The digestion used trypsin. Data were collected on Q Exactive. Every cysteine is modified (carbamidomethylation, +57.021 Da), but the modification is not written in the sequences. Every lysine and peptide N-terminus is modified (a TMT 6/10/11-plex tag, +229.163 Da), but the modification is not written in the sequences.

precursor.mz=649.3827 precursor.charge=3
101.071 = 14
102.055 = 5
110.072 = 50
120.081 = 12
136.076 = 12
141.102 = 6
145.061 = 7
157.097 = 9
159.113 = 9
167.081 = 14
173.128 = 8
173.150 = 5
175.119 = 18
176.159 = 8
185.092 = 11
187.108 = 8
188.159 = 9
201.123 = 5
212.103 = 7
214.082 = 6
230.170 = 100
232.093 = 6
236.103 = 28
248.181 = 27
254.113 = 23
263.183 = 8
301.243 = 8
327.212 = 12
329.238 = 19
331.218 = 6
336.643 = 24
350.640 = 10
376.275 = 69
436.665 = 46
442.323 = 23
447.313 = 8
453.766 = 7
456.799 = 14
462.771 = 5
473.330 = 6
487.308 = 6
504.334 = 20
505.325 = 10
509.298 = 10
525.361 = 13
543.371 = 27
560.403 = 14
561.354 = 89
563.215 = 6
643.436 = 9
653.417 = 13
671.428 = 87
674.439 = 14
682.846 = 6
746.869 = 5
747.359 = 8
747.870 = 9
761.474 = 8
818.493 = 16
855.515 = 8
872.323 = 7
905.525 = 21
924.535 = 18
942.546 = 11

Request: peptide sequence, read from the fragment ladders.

The precursor, m/z 649.3827 with charge state 3+, has neutral mass 1945.126 Da.

We read the y series from the C-terminus, starting from water plus a proton (19.018):
y1 376.275: +357.257 = K(+229.16)
y2 504.334: +128.059 = Q
y3 561.354: +57.020 = G
y4 674.439: +113.085 = L/I
y5 761.474: +87.035 = S
y6 818.493: +57.019 = G
y7 905.525: +87.032 = S
Gap from the last y ion to MH+: 1040.61 = unidentified residues

The b-ion series, read from the N-terminus, with a start of 1.007 (one proton):
b1 329.238: +328.231 = V with the terminal +229.16
b2 442.323: +113.085 = L/I
b3 543.371: +101.048 = T
b4 671.428: +128.057 = Q
b6 855.515: +184.087 = tentatively P + S, order unknown
b7 942.546: +87.031 = S

Across the two ladders, b 942.546 to the complement of y 905.525: 99.07 = V

Sequence with mass gaps: VLTQ{184.087}SVSGSLGQK. Mass does not tell L from I, so L stands for either.

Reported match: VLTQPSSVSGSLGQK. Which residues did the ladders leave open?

The gap of 184.087 is PS, calculated 184.085.
Its calculated mass is 1945.125 Da, and the precursor gives 1945.126.

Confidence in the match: very high
Ion assignments: 230.170: whole tag, 561.354: y3, 671.428: b4, 376.275: y1, 543.371: b3, 442.323: b2, 905.525: y7, 504.334: y2, 329.238: b1, 924.535: b7-H2O, 818.493: y6, 167.081: PS-H2O internal, 674.439: y4, 101.071: immonium Q, 525.361: b3-H2O, 653.417: b4-H2O, 942.546: b7, 185.092: PS internal, 643.436: a4, 157.097: PS-CO internal, 159.113: SV-CO internal, 187.108: SV internal, 855.515: b6, 301.243: a1, 173.128: SL-CO internal, 761.474: y5, 145.061: SG internal, 487.308: y2-NH3, 232.093: SGS internal, 214.082: SGS-H2O internal, 201.123: SL internal